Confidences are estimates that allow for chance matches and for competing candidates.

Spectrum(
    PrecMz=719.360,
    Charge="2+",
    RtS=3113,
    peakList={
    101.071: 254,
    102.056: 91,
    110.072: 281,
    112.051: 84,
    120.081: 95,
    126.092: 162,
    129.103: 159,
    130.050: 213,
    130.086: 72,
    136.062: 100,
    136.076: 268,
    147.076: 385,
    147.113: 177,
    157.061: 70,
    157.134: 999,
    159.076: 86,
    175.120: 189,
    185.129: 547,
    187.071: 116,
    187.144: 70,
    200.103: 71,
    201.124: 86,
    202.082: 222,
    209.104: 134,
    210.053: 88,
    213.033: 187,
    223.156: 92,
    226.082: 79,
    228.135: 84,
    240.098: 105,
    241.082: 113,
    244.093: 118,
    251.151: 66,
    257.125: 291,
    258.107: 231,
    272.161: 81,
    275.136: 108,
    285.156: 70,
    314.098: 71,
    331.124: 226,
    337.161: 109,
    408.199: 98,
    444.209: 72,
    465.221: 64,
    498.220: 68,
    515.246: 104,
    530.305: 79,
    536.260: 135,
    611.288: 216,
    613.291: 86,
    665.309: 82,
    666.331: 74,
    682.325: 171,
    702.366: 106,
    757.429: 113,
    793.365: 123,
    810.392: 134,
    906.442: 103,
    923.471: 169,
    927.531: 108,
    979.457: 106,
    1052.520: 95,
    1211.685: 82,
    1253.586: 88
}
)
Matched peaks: 147.076 y1, 275.136 y2, 611.288 y5, 682.325 y6, 810.392 y7, 923.471 y8, 1052.520 y9, 1253.586 y11, 185.129 b2, 272.161 b3, 515.246 b5, 130.050 y1-17, 257.125 y2-18, 258.107 y2-17, 665.309 y6-17, 793.365 y7-17, 906.442 y8-17, 498.220 b5-17, 157.134 a2, 200.103 int. QA, 201.124 int. LS, 202.082 int. SN, 209.104 int. AH, 226.082 int. NE-18, 244.093 int. NE, 331.124 int. SNE, 337.161 int. QAH, 408.199 int. QAHA, 444.209 int. LSNE, 465.221 int. HAQQ, 101.071 imm Q, 102.056 imm E, 110.072 imm H
Peptide candidates:
1) ALSNELQAHAQQQ [near certain]
PTMs: none
Monoisotopic mass: 1436.7008 Da
Matched intensity: 64%
Cleavages seen: 9 of 12
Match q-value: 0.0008
Organism: Caenorhabditis elegans
Observed mass: 1436.705 Da

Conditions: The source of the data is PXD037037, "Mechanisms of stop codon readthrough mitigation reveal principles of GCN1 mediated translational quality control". The study's record names Caenorhabditis elegans and Homo sapiens. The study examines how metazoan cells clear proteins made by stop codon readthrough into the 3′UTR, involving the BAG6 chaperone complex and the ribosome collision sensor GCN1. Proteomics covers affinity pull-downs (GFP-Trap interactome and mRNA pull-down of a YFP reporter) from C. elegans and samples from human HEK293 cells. The peptides come from proteins digested with trypsin. The spectra come from Q Exactive HF, and fragmentation was by HCD.